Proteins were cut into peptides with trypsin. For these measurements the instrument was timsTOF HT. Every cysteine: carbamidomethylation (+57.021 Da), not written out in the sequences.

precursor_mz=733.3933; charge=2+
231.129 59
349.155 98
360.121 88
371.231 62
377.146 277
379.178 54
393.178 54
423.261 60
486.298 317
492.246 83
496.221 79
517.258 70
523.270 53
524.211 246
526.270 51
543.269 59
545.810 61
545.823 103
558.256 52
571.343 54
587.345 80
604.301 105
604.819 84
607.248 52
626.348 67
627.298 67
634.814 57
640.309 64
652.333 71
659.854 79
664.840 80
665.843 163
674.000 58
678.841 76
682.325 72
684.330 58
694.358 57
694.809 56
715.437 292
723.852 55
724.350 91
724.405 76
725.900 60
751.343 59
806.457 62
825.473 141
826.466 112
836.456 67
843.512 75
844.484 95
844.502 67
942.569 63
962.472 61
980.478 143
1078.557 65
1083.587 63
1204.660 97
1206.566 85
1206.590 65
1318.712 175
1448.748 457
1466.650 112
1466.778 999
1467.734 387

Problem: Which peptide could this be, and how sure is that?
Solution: FNDFVQKTPELK [0.99]

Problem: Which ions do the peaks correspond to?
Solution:
486.298  y4
587.345  y5
715.437  y6
942.569  y8
1204.660  y10
1318.712  y11
659.854  y11++
377.146  b3
524.211  b4
751.343  b6
980.478  b8
1206.590  b10
371.231  y3-H2O
825.473  y7-H2O
826.466  y7-NH3
360.121  b3-NH3
962.472  b8-H2O
349.155  a3
496.221  a4

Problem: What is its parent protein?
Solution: Thioredoxin family protein (D1632_11995, A0A3M7L6J4), residues 99 to 110 (shared; other genes: 1).

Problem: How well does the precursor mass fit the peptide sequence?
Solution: The theoretical m/z is 733.3879, which gives an error of +7.3 ppm.